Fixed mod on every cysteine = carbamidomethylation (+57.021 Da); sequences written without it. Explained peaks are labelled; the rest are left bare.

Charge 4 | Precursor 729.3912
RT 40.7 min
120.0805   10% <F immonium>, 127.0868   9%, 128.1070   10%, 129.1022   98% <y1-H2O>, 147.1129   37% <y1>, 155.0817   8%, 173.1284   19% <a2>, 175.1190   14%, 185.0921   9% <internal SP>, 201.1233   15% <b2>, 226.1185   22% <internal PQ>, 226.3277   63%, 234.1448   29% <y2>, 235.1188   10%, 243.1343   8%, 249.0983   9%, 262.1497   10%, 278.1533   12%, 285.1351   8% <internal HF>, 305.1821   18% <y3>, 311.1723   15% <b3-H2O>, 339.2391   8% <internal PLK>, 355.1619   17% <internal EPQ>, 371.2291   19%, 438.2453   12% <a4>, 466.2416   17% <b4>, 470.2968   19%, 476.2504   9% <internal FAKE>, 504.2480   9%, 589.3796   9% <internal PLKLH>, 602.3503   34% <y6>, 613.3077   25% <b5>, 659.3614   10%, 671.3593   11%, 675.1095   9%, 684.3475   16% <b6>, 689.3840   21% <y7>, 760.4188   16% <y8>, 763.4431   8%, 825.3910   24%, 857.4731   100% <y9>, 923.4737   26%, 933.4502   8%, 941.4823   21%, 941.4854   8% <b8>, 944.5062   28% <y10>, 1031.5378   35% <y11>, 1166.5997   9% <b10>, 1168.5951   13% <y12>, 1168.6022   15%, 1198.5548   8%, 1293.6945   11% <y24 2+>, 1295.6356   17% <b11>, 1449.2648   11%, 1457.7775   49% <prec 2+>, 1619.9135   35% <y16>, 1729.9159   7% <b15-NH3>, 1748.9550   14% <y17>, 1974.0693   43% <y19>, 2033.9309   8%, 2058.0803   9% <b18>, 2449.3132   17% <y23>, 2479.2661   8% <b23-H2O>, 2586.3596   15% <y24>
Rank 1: VTQHFAKEPQEPLKLHSSPASPSLASK - firm, 99%
Formula: C130H208N36O40
Calculated mass: 2913.5349 Da
Precursor error: +0.3 ppm
Matched intensity: 71%
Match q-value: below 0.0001
Organism: Rattus norvegicus
Measured neutral mass: 2913.536 Da

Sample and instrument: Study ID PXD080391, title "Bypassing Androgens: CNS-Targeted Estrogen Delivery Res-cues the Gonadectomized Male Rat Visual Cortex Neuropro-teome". organism=Rattus norvegicus. Sample conditions: strain: Brown Norway; material: visual cortex; treatment: orchiectomy. The digestion used trypsin. Instrument of acquisition: Orbitrap Exploris 480.